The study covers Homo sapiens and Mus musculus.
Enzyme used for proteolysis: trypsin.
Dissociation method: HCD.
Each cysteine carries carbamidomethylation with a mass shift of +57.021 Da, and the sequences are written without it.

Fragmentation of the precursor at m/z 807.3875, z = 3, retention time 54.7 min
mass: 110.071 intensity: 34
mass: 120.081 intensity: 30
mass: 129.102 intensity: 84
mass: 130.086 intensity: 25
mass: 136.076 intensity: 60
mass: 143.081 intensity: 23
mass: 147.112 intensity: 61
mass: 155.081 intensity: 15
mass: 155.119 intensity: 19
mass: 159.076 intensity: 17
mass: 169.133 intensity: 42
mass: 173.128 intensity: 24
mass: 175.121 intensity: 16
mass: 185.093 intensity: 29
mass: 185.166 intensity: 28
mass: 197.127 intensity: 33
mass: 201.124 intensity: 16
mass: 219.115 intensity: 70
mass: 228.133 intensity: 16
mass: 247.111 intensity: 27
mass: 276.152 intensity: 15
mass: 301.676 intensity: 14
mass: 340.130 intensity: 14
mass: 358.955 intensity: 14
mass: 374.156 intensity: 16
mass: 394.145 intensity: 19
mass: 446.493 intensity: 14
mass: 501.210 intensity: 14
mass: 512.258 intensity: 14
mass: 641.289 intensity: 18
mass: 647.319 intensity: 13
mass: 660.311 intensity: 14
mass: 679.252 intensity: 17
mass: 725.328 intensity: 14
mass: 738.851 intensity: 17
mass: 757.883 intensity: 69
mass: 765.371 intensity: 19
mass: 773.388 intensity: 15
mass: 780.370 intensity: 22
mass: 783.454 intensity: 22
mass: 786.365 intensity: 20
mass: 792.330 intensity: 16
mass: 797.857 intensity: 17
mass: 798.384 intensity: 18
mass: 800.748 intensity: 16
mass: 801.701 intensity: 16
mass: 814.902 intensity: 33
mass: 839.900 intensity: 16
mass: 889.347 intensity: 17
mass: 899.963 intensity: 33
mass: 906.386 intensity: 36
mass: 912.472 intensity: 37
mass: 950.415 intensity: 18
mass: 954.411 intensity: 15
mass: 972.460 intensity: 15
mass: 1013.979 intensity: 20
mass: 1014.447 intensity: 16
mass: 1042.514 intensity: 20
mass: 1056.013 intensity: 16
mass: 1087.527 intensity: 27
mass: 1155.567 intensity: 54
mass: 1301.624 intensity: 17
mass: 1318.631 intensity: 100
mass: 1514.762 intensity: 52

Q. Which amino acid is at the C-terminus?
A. Lysine (K).

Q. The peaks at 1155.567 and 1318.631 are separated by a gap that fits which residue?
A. Measured gap 163.064 versus residue mass 163.063: a match to tyrosine (Y).

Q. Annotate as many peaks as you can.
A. y1 +K = 147.112; y6 = 783.454; y9 +NEE = 1155.567; y10 +Y = 1318.631; y12 +PV = 1514.762; y12^2+ = 757.883; y13^2+ +N = 814.902; y15^2+ +GL = 899.963; y18^2+ +M[+15.9949]NN = 1087.527; b2 +M[+15.9949]V = 247.111; b3 +M[+15.9949] = 394.145; b6 +NNG = 679.252; b7 +L = 792.330; b8 +N = 906.386; y1-H2O = 129.102; y1-NH3 = 130.086; y8-H2O^2+ = 512.258; y10-NH3 = 1301.624; b8-NH3 = 889.347; a2 = 219.115; precursor-NH3^3+ = 801.701; PV-CO internal = 169.133; PV internal = 197.127; LN internal = 228.133; immonium F = 120.081; immonium Y = 136.076

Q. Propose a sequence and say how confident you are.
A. M[+15.9949]VM[+15.9949]NNGLNPVYNEESFVFRK - 90%

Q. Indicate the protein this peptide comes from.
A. 1-phosphatidylinositol 4,5-bisphosphate phosphodiesterase beta-4 (PLCB4, Q15147, Homo sapiens), residues 742 to 761 (shared; other genes: 1).

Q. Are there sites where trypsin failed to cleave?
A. Missed cleavage count: 1; located after R19.